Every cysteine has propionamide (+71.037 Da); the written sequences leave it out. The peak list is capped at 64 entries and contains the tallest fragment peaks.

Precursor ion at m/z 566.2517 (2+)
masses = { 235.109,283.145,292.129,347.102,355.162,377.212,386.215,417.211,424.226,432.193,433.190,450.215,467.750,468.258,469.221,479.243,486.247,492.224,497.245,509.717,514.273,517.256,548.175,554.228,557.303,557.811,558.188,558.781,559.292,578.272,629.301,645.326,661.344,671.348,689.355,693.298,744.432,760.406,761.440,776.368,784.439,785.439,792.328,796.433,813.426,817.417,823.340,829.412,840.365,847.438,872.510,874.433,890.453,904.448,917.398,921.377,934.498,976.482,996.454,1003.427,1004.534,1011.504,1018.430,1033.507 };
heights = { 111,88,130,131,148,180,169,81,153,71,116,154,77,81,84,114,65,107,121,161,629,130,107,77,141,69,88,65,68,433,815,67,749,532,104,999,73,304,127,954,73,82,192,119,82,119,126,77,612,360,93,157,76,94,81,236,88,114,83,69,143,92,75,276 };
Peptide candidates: {"AGYFDQQM[+15.9949]R": "99%"}
Modifications: oxidation on M8; Calculated monoisotopic mass: 1130.4815 Da; Matched intensity: 45%; Bond coverage: 5 of 8; Protein: Cytoplasmic dynein 1 heavy chain 1 (DYNC1H1, Q14204); Residues: 3517-3525; Neutral mass: 1130.489 Da; Cleavage: one end was not made by the enzyme; Stretches of unproven order: A1-G2, Q7-R9
Explained peaks: 693.298 = y5; 776.368 = y6-64; 629.301 = y5-64; 514.273 = y4-64; 840.365 = y6; 578.272 = y4; 792.328 = b7-18; 386.215 = y3-64; 450.215 = y3; 292.129 = b3; 823.340 = y6-17; 433.190 = y3-17; 996.454 = y8-64; 554.228 = b5; 1003.427 = y7

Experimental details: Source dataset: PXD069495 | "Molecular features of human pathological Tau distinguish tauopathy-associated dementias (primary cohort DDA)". Sample from Homo sapiens. The sample: material: cerebral cortex; clinical group: chronic traumatic encephalopathy; extract: sarkosyl-insoluble fraction. The digesting enzyme was trypsin. MS/MS acquired on timsTOF Pro.